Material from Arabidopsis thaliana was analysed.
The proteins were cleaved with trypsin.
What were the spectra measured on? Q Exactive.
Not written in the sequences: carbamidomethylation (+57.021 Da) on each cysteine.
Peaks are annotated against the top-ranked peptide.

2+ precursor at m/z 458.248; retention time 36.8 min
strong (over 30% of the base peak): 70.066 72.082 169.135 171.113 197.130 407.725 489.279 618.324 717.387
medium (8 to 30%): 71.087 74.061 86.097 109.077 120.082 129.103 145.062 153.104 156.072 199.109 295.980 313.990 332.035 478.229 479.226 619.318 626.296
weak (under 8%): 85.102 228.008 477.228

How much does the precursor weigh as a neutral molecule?
914.481 Da, where the mass equals 2 times (m/z − 1.00728).

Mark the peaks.
imm P	70.07
imm V	72.08
a1	74.06
imm L/I	86.10
internal PV-28	169.14
a2	171.11
internal PV	197.13
b2	199.11
y7^2	407.73
y4	489.28
y5	618.32
y6	717.39

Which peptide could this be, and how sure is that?
TPVENSLR, 99%

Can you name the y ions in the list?
y4, y5, y6 and y7.

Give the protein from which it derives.
Heat shock 70 kDa protein 7, chloroplastic (HSP70-7, Q9LTX9), residues 389 to 396; it is shared, with other genes numbering 4.

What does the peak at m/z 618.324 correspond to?
m/z 618.324 represents y5, namely the last 5 residues (ENSLR), charge 1+.